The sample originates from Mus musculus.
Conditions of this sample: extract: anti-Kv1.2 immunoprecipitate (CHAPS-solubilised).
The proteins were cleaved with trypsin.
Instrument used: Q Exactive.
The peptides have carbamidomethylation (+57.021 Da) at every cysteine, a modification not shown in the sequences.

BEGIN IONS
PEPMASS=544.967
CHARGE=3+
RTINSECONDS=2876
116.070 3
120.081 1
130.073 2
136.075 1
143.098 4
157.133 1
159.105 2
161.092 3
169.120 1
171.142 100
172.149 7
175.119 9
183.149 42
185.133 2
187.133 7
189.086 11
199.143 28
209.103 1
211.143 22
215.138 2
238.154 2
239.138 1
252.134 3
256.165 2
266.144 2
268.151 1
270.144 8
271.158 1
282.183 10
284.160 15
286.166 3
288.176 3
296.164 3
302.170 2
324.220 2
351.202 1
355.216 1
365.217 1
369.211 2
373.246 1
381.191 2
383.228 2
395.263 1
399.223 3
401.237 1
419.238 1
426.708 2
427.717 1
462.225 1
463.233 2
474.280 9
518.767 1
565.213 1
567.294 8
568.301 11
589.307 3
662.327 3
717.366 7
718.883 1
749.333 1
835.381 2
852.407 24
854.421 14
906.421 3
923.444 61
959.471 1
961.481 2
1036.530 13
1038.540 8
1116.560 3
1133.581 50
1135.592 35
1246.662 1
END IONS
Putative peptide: FVSILM(+15.99)ESIPLPDR, probability 0.45
Observed mass: 1631.879 Da
Peak annotations: 120.081 (imm(F)) | 175.119 (y1) | 399.223 (y7++) | 923.444 (b8) | 1036.530 (b9) | 1133.581 (b10) | 1246.662 (b11)